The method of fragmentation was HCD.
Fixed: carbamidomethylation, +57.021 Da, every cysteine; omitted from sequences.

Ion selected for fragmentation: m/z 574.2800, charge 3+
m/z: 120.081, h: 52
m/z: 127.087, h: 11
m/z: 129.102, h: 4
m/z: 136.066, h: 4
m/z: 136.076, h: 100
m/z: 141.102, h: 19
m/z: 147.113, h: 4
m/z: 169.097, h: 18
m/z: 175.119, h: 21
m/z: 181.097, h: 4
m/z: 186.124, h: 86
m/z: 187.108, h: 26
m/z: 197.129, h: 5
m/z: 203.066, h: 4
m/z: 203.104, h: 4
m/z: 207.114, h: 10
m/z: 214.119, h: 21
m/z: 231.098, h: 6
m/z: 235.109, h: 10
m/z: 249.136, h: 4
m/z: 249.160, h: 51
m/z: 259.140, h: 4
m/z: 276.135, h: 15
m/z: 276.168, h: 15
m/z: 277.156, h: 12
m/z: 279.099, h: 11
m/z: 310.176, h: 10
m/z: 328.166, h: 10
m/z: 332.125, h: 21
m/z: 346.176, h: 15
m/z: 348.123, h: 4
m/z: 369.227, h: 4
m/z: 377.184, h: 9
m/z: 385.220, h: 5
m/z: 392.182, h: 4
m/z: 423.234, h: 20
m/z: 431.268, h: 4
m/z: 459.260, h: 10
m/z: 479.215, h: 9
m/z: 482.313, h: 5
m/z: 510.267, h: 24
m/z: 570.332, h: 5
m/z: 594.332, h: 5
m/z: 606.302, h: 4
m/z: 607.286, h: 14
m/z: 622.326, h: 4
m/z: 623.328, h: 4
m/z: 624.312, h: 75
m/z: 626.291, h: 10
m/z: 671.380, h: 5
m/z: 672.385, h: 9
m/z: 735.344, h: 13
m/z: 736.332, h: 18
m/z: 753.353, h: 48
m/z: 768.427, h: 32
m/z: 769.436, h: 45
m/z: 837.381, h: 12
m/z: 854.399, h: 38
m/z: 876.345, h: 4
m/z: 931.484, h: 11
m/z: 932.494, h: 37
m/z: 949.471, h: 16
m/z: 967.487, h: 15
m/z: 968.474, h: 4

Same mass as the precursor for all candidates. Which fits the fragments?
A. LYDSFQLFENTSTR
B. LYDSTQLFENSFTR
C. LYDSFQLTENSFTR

Select C (LYDSFQLTENSFTR).

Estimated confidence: very high, 99%
Fragment ions: 120.081 F immonium, 136.076 Y immonium, 175.119 y1, 203.066 int. DS, 203.104 int. TE-28, 207.114 int. SF-28, 231.098 int. TE, 235.109 int. SF, 249.160 a2, 276.135 int. FQ, 276.168 y2, 277.156 b2, 279.099 int. YD, 377.184 y6^2, 392.182 b3, 423.234 y3, 479.215 b4, 510.267 y4, 606.302 y5-18, 607.286 y5-17, 624.312 y5, 735.344 y6-18, 736.332 b6-18, 753.353 y6, 837.381 y7-17, 854.399 y7, 949.471 y8-18, 967.487 y8, 968.474 b8